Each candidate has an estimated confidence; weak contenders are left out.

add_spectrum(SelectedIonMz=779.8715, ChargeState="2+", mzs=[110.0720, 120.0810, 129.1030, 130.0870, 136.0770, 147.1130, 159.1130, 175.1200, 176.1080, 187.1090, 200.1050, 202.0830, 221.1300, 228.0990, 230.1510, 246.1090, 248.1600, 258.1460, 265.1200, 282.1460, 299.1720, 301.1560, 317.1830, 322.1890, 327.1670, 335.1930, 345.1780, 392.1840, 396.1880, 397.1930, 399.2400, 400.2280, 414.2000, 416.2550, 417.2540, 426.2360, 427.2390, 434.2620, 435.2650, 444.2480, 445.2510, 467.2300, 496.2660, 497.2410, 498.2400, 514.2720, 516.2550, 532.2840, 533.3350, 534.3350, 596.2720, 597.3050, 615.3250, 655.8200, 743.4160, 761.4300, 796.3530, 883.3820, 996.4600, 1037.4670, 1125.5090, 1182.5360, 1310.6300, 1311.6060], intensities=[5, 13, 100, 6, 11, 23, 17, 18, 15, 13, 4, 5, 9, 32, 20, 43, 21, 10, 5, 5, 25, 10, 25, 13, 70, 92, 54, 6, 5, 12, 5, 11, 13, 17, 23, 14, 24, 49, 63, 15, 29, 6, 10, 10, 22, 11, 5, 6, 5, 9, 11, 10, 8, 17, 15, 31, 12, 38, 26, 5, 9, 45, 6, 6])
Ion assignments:
m/z 175.1200: y1 +R
m/z 467.2300: y3 +YE
m/z 596.2720: y4 +E
m/z 796.3530: y6 +AE
m/z 883.3820: y7 +S
m/z 1125.5090: y9 +EI
m/z 1182.5360: y10 +G
m/z 1310.6300: y11 +K
m/z 655.8200: y11++
m/z 221.1300: a2
m/z 120.0810: Imm-F
m/z 136.0770: Imm-Y
Rank 1: FTKGEISAEEYER (confident)
Modified residues: none | Elemental formula: C68H103N17O25 | Mass error: -1.7 ppm | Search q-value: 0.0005 | From protein: 5-methyltetrahydropteroyltriglutamate--homocysteine S-methyltransferase (met-8, Q1K5P6) | Neutral mass: 1557.728 Da

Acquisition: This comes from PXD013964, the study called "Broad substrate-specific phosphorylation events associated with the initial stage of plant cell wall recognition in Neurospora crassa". Organism: Neurospora crassa. Conditions of this sample: strain: FGSC 2489; genotype: wild type; medium: Vogel's salts, pre-grown on 2% sucrose; treatment: D-xylose; dose: 2 mM; time: 2 minute. Cleaved with trypsin. The instrument in this experiment was Q Exactive.